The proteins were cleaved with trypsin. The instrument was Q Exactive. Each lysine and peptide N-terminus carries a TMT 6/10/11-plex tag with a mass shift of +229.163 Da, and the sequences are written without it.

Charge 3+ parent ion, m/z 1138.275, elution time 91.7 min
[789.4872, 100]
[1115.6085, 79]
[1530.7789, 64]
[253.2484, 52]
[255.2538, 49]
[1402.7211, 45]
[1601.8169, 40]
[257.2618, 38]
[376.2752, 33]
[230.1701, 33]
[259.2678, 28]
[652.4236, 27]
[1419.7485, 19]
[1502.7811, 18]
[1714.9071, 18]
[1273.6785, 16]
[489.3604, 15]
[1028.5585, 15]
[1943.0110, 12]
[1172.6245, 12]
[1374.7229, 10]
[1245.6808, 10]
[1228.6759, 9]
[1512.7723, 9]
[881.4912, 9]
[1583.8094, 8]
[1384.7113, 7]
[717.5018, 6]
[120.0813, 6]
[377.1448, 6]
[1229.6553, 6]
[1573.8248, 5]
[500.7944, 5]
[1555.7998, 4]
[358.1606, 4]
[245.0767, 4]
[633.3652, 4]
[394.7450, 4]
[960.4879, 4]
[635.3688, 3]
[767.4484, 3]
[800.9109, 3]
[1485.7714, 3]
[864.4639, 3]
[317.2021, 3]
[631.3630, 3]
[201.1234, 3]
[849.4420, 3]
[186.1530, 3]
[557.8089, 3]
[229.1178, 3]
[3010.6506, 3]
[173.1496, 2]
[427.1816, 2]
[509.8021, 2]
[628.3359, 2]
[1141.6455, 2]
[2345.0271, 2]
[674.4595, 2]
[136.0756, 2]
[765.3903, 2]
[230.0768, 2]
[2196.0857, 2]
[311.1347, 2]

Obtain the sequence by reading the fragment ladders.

Precursor neutral mass is 3411.803 Da (m/z 1138.275, charge state 3+).

The y ladder begins at 19.018 (water plus a proton) and is read from the C-terminus:
y1 376.2752: +357.2574 = K(+229.16)
y2 489.3604: +113.0852 = L/I
y3 652.4236: +163.0632 = Y
y4 767.4484: +115.0248 = D
y5 881.4912: +114.0428 = N
y6 1028.5585: +147.0673 = F
y7 1141.6455: +113.0870 = L/I
y8 1228.6759: +87.0304 = S
MH+ - last y ion: 2184.13 = a gap of unknown composition

The b-ion series, read from the N-terminus, with a start of 1.007 (one proton):
b1 317.2021: +316.1948 = S with the terminal +229.16
b2 674.4595: +357.2574 = K(+229.16)
b3 789.4872: +115.0277 = D
b ion 1115.6085: +326.1213 = maybe Y + Y
b ion 1172.6245: +57.0160 = G
b ion 1273.6785: +101.0540 = T
b ion 1402.7211: +129.0426 = E
b ion 1530.7789: +128.0578 = Q
b ion 1601.8169: +71.0380 = A
b ion 1714.9071: +113.0902 = L/I
b ion 1943.0110: +228.1039 = perhaps D + L/I, or E + V, or M + P, or N + N (order unknown)

Between the cleavages of b 1943.0110 and y 1228.6759, by the precursor mass: 242.13 = perhaps E + L/I (order unknown)

Together the steps give SKD[326.1213]GTEQAL[228.1039][242.13]SLFNDYLK, with each open stretch written as its mass. Each L may be isoleucine.

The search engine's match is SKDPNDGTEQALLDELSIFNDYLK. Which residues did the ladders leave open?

- PND: calculated 326.123, observed 326.1213
- LD: calculated 228.111, observed 228.1039
- EL: calculated 242.127, observed 242.13
Calculated mass 3411.802 Da; observed 3411.803 Da.

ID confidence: firm
Peak identities: imm F = 120.08, imm Y = 136.08, int(LS) = 201.12, int(LD) = 229.12, int(ND) = 230.08, intact tag = 230.17, int(DE) = 245.08, b1 = 317.20, int(LDE) = 358.16, y1 = 376.28, int(FND) = 377.14, y2 = 489.36, b5 2+ = 500.79, b8-H2O 2+ = 628.34, y3 = 652.42, b2 = 674.46, y4 = 767.45, b3 = 789.49, b12-NH3 2+ = 849.44, y5-NH3 = 864.46, y5 = 881.49, y6 = 1028.56, b6 = 1115.61, y7 = 1141.65, b7 = 1172.62, y8 = 1228.68, a8 = 1245.68, b8 = 1273.68, a9 = 1374.72, b9-H2O = 1384.71, b9 = 1402.72, a10 = 1502.78, b10-H2O = 1512.77, b10 = 1530.78, a11 = 1573.82, b11-H2O = 1583.81, b11 = 1601.82, b12 = 1714.91, b14 = 1943.01